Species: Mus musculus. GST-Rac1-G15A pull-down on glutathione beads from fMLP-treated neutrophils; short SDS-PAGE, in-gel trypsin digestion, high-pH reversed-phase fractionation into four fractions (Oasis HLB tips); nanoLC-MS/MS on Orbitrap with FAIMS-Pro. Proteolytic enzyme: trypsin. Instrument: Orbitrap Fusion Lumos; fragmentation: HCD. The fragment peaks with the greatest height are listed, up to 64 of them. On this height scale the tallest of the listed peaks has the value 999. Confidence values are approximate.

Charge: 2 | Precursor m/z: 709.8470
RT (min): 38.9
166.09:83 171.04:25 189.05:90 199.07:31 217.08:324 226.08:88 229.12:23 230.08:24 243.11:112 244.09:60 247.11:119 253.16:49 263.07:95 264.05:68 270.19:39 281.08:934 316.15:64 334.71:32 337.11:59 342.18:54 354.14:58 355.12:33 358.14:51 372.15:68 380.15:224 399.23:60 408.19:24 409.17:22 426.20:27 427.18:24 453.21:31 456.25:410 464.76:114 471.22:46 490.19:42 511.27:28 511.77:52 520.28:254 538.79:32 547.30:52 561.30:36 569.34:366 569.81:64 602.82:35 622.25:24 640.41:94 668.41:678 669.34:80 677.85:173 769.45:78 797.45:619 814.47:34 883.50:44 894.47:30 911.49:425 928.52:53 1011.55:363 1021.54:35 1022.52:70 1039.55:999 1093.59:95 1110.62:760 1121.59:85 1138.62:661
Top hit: IRADIVENQVM(+15.99)D
Confidence: 99%
PTMs: oxidation on M11
Molecular formula: C58H99N17O22S
Calculated mass: 1417.6871 Da
Mass error: -5.4 ppm
Share of listed intensity explained: 89%
Bonds covered: 8 of 11
Protein: Glutathione S-transferase Mu 1 (Gstm1, P10649)
Residues: 95-106
Protein's organism: Mus musculus
Assigned peaks:
* 217.08 = y2-CH4SO
* 226.08 = int. EN-H2O
* 229.12 = int. DI
* 243.11 = int. NQ
* 244.09 = int. EN
* 247.11 = int. VM(+15.99)
* 253.16 = b2-NH3
* 263.07 = y2-H2O
* 270.19 = b2
* 281.08 = y2
* 316.15 = y3-CH4SO
* 334.71 = b6++
* 342.18 = int. NQV
* 354.14 = int. ENQ-H2O
* 372.15 = int. ENQ
* 380.15 = y3
* 399.23 = b7++
* 456.25 = b4
* 471.22 = int. VENQ
* 490.19 = y4-H2O
* 511.27 = b9-H2O++
* 511.77 = b9-NH3++
* 520.28 = b9++
* 561.30 = b10-NH3++
* 569.34 = b5
* 569.81 = b10++
* 622.25 = y5
* 640.41 = a6
* 668.41 = b6
* 677.85 = parent-CH4SO++
* 769.45 = a7
* 797.45 = b7
* 883.50 = a8
* 894.47 = b8-NH3
* 911.49 = b8
* 1011.55 = a9
* 1021.54 = b9-H2O
* 1022.52 = b9-NH3
* 1039.55 = b9
* 1110.62 = a10
* 1121.59 = b10-NH3
* 1138.62 = b10